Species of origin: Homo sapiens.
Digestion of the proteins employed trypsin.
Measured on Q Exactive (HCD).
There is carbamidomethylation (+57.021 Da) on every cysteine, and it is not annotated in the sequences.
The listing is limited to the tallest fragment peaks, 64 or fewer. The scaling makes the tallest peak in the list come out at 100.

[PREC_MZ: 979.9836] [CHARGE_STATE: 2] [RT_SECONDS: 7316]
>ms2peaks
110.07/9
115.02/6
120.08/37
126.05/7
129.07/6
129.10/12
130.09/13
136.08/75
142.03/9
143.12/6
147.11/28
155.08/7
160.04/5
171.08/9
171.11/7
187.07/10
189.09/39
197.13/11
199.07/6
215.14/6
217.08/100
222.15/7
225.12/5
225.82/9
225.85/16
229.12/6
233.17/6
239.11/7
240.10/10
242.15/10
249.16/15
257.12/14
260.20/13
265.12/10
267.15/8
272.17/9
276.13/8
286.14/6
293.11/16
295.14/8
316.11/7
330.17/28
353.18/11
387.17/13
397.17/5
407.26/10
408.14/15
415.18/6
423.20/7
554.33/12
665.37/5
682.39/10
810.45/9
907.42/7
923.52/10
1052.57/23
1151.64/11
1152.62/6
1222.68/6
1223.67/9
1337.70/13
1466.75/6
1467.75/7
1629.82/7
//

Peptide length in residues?
Number of residues: 16.

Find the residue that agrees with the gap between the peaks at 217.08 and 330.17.
Delta = 113.09; match: leucine or isoleucine (L/I) (residue mass 113.08).

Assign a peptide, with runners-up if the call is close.
  SEIYEDAVELQQFFIK 99%

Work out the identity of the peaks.
147.11: y1 | 260.20: y2 | 407.26: y3 | 554.33: y4 | 682.39: y5 | 810.45: y6 | 923.52: y7 | 1052.57: y8 | 1151.64: y9 | 1222.68: y10 | 1337.70: y11 | 1466.75: y12 | 1629.82: y13 | 217.08: b2 | 330.17: b3 | 129.10: y1-18 | 130.09: y1-17 | 665.37: y5-17 | 199.07: b2-18 | 189.09: a2 | 143.12: internal AV-28 | 171.11: internal AV | 187.07: internal DA | 229.12: internal VE | 242.15: internal LQ | 257.12: internal QQ | 265.12: internal YE-28 | 267.15: internal FF-28 | 276.13: internal QF | 286.14: internal DAV | 293.11: internal YE | 295.14: internal FF | 316.11: internal EDA | 408.14: internal YED | 415.18: internal EDAV | 423.20: internal QFF | 120.08: imm. F | 136.08: imm. Y | 1467.75: y12+i

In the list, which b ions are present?
b2 and b3.